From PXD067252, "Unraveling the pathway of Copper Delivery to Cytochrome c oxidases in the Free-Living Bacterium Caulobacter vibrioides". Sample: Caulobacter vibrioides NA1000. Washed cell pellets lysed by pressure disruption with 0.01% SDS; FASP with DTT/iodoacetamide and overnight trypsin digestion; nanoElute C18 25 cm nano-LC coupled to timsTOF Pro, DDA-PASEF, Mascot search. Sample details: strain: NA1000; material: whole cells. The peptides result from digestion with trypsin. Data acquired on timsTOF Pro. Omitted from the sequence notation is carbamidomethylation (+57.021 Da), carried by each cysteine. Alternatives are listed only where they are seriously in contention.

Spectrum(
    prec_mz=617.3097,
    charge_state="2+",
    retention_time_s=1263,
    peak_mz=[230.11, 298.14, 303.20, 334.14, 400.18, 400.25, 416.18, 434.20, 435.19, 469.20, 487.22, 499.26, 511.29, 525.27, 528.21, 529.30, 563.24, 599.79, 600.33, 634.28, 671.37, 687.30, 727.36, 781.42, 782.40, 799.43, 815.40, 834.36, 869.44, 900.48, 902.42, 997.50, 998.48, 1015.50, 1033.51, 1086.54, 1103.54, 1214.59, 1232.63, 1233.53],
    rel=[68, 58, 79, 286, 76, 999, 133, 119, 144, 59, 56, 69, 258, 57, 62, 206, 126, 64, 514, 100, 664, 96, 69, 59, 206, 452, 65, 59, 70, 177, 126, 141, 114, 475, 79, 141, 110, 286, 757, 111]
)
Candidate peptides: {"FADTQAAEPVGK": 0.99}
Modified residues: none
Molecular formula: C54H84N14O19
Monoisotopic mass: 1232.6037 Da
Mass error: +0.9 ppm
Protein: Leucine--tRNA ligase (leuS, B8GW27)
Species: Caulobacter vibrioides
Peak identities: 400.25 = y4, 671.37 = y7, 600.33 = y6, 1015.50 = y10, 799.43 = y8, 334.14 = b3, 511.29 = y5-H2O, 782.40 = y8-NH3, 529.30 = y5, 900.48 = y9, 435.19 = b4, 997.50 = y10-H2O, 1086.54 = y11, 416.18 = internal-ADTQ, 563.24 = b5, 998.48 = y10-NH3, 634.28 = b6, 687.30 = b7-H2O, 303.20 = y3, 499.26 = y10-H2O++, 230.11 = internal-TQ, 834.36 = b8, 781.42 = y8-H2O, 298.14 = internal-AEP